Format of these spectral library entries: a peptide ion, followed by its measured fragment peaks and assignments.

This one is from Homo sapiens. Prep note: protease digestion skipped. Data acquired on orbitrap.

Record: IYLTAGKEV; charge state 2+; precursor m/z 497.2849
72.081	154	Imm-V
84.081	63	Imm-K-NH3
86.097	999	Imm-L/I
110.071	69	?
120.081	287	?
129.102	284	?
132.102	58	?
136.075	837	Imm-Y
139.123	111	?
165.054	126	?
166.085	50	?
182.081	188	?
186.124	252	int(GK)
229.118	54	y(2)-H2O
249.160	979	a(2)
257.161	102	int(AGK)
277.154	478	b(2)
358.209	86	int(TAGK)
375.226	60	y(3)
386.202	72	int(AGKE)
432.245	158	y(4)
469.238	50	?
471.293	69	?
487.251	122	?
503.280	153	y(5)
508.252	47	?
582.322	67	?
600.336	116	?
604.330	294	y(6)
648.304	48	?
666.316	49	?
699.401	52	y(7)-H2O
717.412	319	y(7)
763.395	47	?
765.348	101	?
880.474	96	y(8)
901.464	51	?
918.485	330	?
930.491	70	?
962.513	116	?
Est. probability: 0.99

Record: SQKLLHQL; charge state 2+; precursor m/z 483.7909
70.066	615	?
84.045	255	Imm-Q-NH3
84.081	407	Imm-K-NH3
86.097	638	Imm-L/I
101.071	422	Imm-Q
105.066	989	?
110.072	270	Imm-H
120.081	199	?
129.102	879	?
136.075	256	?
143.155	228	?
181.060	277	?
199.071	167	b(2)-NH3
216.098	691	b(2)
229.154	292	?
240.133	139	?
242.149	549	y(2)-H2O
243.133	418	y(2)-NH3
251.150	181	int(LH)
260.161	225	y(2)
266.125	221	int(HQ)
354.212	145	b(6) 2+
364.235	266	int(LLH)
397.219	645	y(3)
457.273	296	b(4)
475.274	154	parent-NH3 2+
492.340	260	?
510.303	276	y(4)
570.284	144	?
620.387	252	?
623.387	312	y(5)
679.424	137	a(6)
707.421	541	b(6)
724.447	369	?
734.459	183	y(6)-NH3
751.481	999	y(6)
835.474	398	b(7)
853.486	298	?
896.500	172	?
966.575	669	parent
Est. probability: 0.99

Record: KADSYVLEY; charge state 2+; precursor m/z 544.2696
84.043	99	Imm-E-H2O
84.081	314	Imm-K-NH3
86.097	584	Imm-L/I
101.071	43	?
102.055	181	Imm-E
110.071	54	?
120.081	193	?
129.102	450	?
132.102	79	?
136.076	999	Imm-Y
165.054	277	?
166.086	76	?
171.149	131	?
182.081	552	y(1)
199.144	41	?
215.138	62	int(LE-CO)
235.144	467	int(YV-CO)
243.133	99	int(LE)
247.108	131	?
249.159	41	?
250.118	67	?
263.139	168	int(YV)
293.113	310	y(2)-H2O
295.164	41	?
310.176	44	?
315.167	42	b(3)
431.260	108	?
531.314	29	?
565.264	128	b(5)
636.332	73	a(6)
646.319	34	b(6)-H2O
664.328	343	b(6)
694.381	66	?
712.389	123	?
749.413	34	?
777.413	270	b(7)
825.469	131	?
888.414	63	y(7)
906.450	35	b(8)
956.325	48	?
Est. probability: 0.99

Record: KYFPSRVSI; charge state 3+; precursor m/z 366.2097
84.045	119	?
84.081	605	Imm-K-NH3
86.097	999	Imm-L/I
120.081	548	Imm-F
129.102	513	?
132.102	196	y(1)
136.075	261	Imm-Y
166.086	125	?
173.129	68	?
201.122	64	y(2)-H2O
219.133	54	y(2)
227.101	56	?
231.149	107	?
247.144	102	?
275.138	78	b(2)-NH3
275.184	60	?
292.165	100	b(2)
381.700	54	b(6)-NH3 2+
390.213	112	b(6) 2+
421.220	76	b(3)-H2O
422.213	51	b(3)-NH3
439.230	147	b(3)
464.271	87	?
509.285	56	?
527.290	93	int(PSRVS)
549.363	104	?
561.335	235	y(5)
577.356	564	?
640.376	56	y(6)-H2O
656.350	95	?
658.384	136	y(6)
674.359	111	?
809.422	67	?
819.416	74	?
837.432	67	?
850.489	102	?
865.513	62	?
919.511	96	?
936.551	229	?
940.236	64	?
Est. probability: 0.99